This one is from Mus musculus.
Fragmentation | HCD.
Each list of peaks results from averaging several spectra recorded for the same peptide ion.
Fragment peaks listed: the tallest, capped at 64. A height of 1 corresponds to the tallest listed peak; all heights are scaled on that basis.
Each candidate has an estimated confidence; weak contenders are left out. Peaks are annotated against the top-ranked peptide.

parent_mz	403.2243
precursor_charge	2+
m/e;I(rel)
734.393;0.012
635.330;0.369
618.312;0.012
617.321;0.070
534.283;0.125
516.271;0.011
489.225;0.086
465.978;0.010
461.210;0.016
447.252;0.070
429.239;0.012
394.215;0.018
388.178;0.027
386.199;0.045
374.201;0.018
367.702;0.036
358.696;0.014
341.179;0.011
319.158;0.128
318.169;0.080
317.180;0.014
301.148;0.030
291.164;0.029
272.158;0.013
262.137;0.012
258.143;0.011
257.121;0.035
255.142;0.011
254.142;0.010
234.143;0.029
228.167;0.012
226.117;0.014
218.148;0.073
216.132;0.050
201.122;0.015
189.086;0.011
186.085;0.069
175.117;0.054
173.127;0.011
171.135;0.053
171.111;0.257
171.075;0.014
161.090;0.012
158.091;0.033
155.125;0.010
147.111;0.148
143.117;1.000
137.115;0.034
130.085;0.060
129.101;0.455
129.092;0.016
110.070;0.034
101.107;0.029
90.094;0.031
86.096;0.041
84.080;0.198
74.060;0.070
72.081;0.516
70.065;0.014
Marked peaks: 72.081 -> imm. V | 74.060 -> imm. T | 84.080 -> imm. K-NH3 | 101.107 -> imm. K | 129.101 -> y1-H2O | 130.085 -> y1-NH3 | 143.117 -> a2 | 147.111 -> y1 | 161.090 -> internal TS-CO | 171.075 -> internal TS-H2O | 171.111 -> b2 | 173.127 -> internal VT-CO | 189.086 -> internal TS | 201.122 -> internal VT | 216.132 -> internal SK | 262.137 -> y2 | 272.158 -> b3 | 301.148 -> y3-H2O | 317.180 -> internal TSK | 318.169 -> y6++ | 319.158 -> y3 | 341.179 -> b4-H2O | 358.696 -> y7-H2O++ | 367.702 -> y7++ | 374.201 -> internal TSKG | 388.178 -> internal SKGD | 394.215 -> p-H2O++ | 429.239 -> y4-H2O | 447.252 -> y4 | 516.271 -> y5-H2O | 534.283 -> y5 | 617.321 -> y6-H2O | 635.330 -> y6 | 734.393 -> y7
Putative peptide: AVTSKGDK (prob. 99%)
Modified residues: none | Chemical formula: C33H60N10O13 | Calculated monoisotopic mass: 804.4341 Da | Share of listed intensity explained: 83% | Backbone bonds with an ion: 7 of 7 | Species: Mus musculus | Residues whose order the peaks leave open: none